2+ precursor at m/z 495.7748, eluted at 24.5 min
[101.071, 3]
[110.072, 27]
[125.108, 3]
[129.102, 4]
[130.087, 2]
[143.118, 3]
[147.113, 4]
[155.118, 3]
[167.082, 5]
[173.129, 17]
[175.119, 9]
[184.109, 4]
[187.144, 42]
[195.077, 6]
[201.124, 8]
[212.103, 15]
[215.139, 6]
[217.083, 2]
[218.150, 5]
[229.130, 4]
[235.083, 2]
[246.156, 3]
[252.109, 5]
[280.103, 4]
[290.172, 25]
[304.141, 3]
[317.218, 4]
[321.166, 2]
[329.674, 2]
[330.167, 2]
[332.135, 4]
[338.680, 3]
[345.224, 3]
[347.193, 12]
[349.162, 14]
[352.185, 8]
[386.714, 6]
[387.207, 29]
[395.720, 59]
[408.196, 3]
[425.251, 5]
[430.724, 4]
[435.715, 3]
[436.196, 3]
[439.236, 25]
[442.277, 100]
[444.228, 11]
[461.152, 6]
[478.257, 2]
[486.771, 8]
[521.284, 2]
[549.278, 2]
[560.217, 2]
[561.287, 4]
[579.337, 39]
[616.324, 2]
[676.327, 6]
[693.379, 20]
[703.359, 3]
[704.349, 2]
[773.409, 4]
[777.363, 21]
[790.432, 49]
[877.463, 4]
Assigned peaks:
442.277  y4
395.720  y7++
790.432  y7
579.337  y5
387.207  y7-NH3++
110.072  imm H
439.236  y8++
290.172  y5++
693.379  y6
173.129  a2
212.103  int(PN)
349.162  int(PNH)
347.193  y6++
175.119  y1
201.124  b2
486.771  precursor-H2O++
425.251  y4-NH3
252.109  int(NH)
184.109  int(PN-CO)
877.463  y8
773.409  y7-NH3
430.724  y8-NH3++
229.130  y2-NH3
338.680  y6-NH3++
436.196  int(SPNH)
246.156  y2
345.224  y3
521.284  a5
549.278  b5
616.324  int(PNHPVA)
Possible sequences: {"LSPNHPVAR": "firm, 99%"}
Cleavages seen: 8 of 8
Organism: Clostridioides difficile
Cleavage: one end was not made by the enzyme

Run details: The biological material was derived from Clostridioides difficile 630. Sample details: strain: 630; material: spores; extract: total spore proteins, urea 8 M. Enzyme used for proteolysis: trypsin. The measurements used Q Exactive HF as the mass spectrometer and HCD for fragmentation.